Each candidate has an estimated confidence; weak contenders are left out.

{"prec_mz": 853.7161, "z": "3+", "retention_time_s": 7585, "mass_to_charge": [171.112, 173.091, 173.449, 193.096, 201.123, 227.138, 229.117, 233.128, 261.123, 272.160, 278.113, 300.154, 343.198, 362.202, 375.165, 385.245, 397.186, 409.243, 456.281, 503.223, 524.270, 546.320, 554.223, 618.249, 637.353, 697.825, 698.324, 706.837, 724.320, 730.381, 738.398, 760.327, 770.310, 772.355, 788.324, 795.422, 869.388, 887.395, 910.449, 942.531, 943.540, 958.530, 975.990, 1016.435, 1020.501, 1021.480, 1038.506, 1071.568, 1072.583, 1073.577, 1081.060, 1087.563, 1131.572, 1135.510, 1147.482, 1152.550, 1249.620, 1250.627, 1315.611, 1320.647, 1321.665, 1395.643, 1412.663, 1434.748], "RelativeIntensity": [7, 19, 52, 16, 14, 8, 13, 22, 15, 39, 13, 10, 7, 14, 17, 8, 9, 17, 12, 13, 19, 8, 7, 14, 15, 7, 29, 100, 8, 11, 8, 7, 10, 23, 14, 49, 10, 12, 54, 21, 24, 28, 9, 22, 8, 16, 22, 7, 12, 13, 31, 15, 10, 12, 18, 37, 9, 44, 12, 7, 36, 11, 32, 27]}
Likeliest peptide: GYGFEYAVEMPYNQDGTIDYVK, probability 99%
Molecular formula: C117H163N25O38S
Calculated monoisotopic mass: 2558.1312 Da
Cleavages seen: 15 of 21
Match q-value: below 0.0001
Organism: Enterocloster citroniae
Measured neutral mass: 2558.126 Da
Marked peaks: 409.243 = y3; 524.270 = y4; 637.353 = y5; 738.398 = y6; 795.422 = y7; 910.449 = y8; 1038.506 = y9; 1152.550 = y10; 1315.611 = y11; 1412.663 = y12; 706.837 = y12++; 772.355 = y13++; 278.113 = b3; 554.223 = b5; 788.324 = b7; 887.395 = b8; 1016.435 = b9; 1147.482 = b10; 1020.501 = y9-H2O; 1021.480 = y9-NH3; 1395.643 = y12-NH3; 697.825 = y12-H2O++; 698.324 = y12-NH3++; 770.310 = b7-H2O; 869.388 = b8-H2O; 193.096 = a2; 760.327 = a7; 171.112 = int. AV; 201.123 = int. VE-CO; 229.117 = int. VE; 233.128 = int. PY-CO; 261.123 = int. PY; 272.160 = int. GTI; 300.154 = int. AVE; 375.165 = int. PYN; 503.223 = int. PYNQ; 618.249 = int. PYNQD

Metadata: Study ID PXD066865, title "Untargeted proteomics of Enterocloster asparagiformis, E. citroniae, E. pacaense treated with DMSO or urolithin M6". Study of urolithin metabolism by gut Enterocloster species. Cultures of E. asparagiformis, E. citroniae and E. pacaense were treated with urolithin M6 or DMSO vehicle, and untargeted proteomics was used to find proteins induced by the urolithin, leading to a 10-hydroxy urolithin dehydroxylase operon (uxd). Sample conditions: material: cell lysate; treatment: vehicle (DMSO); time: 4 h. Proteolysis was carried out with trypsin. For these measurements the instrument was Orbitrap Fusion.